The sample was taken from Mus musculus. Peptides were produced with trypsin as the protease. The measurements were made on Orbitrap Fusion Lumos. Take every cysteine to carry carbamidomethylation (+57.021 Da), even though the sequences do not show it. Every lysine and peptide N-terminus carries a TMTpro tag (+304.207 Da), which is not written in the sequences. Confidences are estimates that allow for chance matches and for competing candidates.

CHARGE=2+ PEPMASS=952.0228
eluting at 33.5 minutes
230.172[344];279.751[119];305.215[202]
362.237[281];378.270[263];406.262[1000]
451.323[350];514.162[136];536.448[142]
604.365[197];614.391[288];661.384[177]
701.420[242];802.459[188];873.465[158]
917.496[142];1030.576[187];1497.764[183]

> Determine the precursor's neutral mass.
Taking the proton mass 1.00728 off the m/z and then multiplying by 2 gives 1902.031 Da.

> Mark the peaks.
tag ion at 305.215, a1+ at 378.270, b1+ at 406.262, y1+ at 451.323, b3+ at 604.365, y2+ at 614.391, b4+ at 661.384, y3+ at 701.420, y4+ at 802.459, b6+ at 873.465, y5+ at 917.496, y6+ at 1030.576, y11+ at 1497.764

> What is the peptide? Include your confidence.
TPTGPDLDTSYK, 0.99

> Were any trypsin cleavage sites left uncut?
None.

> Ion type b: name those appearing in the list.
b1, b3, b4 and b6.

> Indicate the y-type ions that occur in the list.
y1, y2, y3, y4, y5, y6 and y11.

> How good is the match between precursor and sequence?
A theoretical m/z of 952.0189 puts the error at +4.1 ppm.